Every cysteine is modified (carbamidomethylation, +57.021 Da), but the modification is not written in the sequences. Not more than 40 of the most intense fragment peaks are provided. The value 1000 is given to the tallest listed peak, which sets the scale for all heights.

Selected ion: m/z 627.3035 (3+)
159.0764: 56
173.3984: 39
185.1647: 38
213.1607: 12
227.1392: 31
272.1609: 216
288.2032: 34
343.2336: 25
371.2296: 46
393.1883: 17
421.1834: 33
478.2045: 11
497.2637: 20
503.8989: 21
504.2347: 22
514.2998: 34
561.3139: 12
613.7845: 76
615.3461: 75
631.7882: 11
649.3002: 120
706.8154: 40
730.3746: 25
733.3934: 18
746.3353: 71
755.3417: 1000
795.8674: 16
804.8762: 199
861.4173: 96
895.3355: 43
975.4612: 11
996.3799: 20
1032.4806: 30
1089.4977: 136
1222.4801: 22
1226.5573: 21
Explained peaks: {"y2 +LR": 288.2032, "y4 +PE": 514.2998, "y5 +T": 615.3461, "y6 +D": 730.3746, "y7 +M": 861.4173, "y8 +N": 975.4612, "y9 +G": 1032.4806, "y10 +G": 1089.4977, "y11 +H": 1226.5573, "y11(2+)": 613.7845, "y12(2+) +A": 649.3002, "y13(2+) +D": 706.8154, "y14(2+) +P": 755.3417, "y15(2+) +V": 804.8762, "b2 +SA": 159.0764, "b3 +L": 272.1609, "b4 +V": 371.2296, "y14-H2O(2+)": 746.3353, "y15-H2O(2+)": 795.8674, "a4": 343.2336, "int LV-CO": 185.1647, "int LV": 213.1607, "int PDAH": 421.1834, "int PDAHG": 478.2045}
Candidate peptides:
1) SALVPDAHGGNMDTPELR, 99%
Modifications: none
Calculated monoisotopic mass: 1878.8894 Da
Matched intensity: 90%
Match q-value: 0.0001
Protein's organism: Ferrimicrobium acidiphilum
Observed mass: 1878.889 Da

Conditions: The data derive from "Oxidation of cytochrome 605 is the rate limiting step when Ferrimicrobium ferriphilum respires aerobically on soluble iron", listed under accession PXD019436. The material is from Ferrimicrobium acidiphilum DSM 19497. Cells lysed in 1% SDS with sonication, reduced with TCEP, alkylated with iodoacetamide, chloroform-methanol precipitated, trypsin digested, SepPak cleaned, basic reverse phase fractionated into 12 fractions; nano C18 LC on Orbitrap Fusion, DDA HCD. Sample details: run type: fraction series; strain: DSM 19497; material: cells; fraction: basic reverse phase fraction 06. The digest was prepared with trypsin. Instrument used: Orbitrap Fusion. Fragmentation used: HCD.